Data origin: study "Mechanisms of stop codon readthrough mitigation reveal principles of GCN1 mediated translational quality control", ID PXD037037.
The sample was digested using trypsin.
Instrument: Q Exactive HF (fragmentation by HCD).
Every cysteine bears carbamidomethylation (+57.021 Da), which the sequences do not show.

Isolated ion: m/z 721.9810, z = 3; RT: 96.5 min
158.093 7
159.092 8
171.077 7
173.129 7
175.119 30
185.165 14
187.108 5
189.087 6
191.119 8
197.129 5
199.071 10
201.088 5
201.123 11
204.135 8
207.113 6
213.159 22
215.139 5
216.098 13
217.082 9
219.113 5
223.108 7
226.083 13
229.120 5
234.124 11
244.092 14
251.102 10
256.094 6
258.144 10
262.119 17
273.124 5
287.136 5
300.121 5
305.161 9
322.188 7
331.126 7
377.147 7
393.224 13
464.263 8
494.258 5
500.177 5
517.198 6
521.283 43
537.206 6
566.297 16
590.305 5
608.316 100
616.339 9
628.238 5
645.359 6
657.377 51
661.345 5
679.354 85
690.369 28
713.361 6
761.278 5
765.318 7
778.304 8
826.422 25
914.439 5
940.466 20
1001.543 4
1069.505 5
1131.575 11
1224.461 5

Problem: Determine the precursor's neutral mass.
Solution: With 1.00728 as the proton mass, (m/z − 1.00728) × 3 = 2162.921 Da.

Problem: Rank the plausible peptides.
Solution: FNDGTQDETSENFASGAAFR, 99%

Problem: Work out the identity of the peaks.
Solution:
y(1)+ 175.119
y(2)+ 322.188
y(3)+ 393.224
y(4)+ 464.263
y(5)+ 521.283
y(6)+ 608.316
y(7)+ 679.354
y(8)+ 826.422
y(9)+ 940.466
y(10)+ 1069.505
b(2)+ 262.119
b(3)+ 377.147
b(7)+ 778.304
b(11)+ 1224.461
y(1)-NH3+ 158.093
y(2)-NH3+ 305.161
y(6)-H2O+ 590.305
y(7)-H2O+ 661.345
b(7)-NH3+ 761.278
a(2)+ 234.124
internal TS-H2O 171.077
internal TS 189.087
internal FA-CO 191.119
internal SE-H2O 199.071
internal ASG 216.098
internal SE 217.082
internal FA 219.113
internal QD 244.092
internal GTQ 287.136
internal SEN 331.126

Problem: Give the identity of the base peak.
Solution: m/z 608.316 is assigned as y(6)+, that is, the last 6 residues (SGAAFR), charge 1+.

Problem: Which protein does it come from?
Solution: Sigma non-opioid intracellular receptor 1 (CELE_W08F4.3, O02109, Caenorhabditis elegans), residues 130 to 149.